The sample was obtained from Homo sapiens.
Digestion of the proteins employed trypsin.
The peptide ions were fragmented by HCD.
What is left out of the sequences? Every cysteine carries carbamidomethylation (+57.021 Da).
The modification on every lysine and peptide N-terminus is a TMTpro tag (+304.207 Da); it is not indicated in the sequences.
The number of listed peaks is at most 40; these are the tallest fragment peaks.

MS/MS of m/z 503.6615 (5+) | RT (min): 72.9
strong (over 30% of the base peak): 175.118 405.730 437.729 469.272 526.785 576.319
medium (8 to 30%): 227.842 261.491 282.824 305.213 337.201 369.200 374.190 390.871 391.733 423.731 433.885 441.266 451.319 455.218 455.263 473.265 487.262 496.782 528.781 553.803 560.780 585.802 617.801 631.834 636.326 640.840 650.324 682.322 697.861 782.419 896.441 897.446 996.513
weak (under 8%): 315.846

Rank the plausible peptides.
M[Oxidation]REHVM[Oxidation]NEVDTNKDR
ID confidence: 99%

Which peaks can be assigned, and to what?
y1+ = 175.118 | cleaved tag = 305.213 | b3++ = 369.200 | b6+++ = 374.190 | b4++ = 437.729 | b8+++ = 455.218 | y5++ = 469.272 | b5++ = 487.262 | y6++ = 526.785 | b6++ = 560.780 | y7++ = 576.319 | b7++ = 617.801 | y8-H2O++ = 631.834 | y8++ = 640.840 | b8++ = 682.322 | y9++ = 697.861

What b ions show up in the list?
b3, b4, b5, b6, b7 and b8.

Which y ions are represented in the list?
y1, y5, y6, y7, y8 and y9.

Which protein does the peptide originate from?
Nucleobindin-2 (NUCB2, P80303), residues 297 to 311.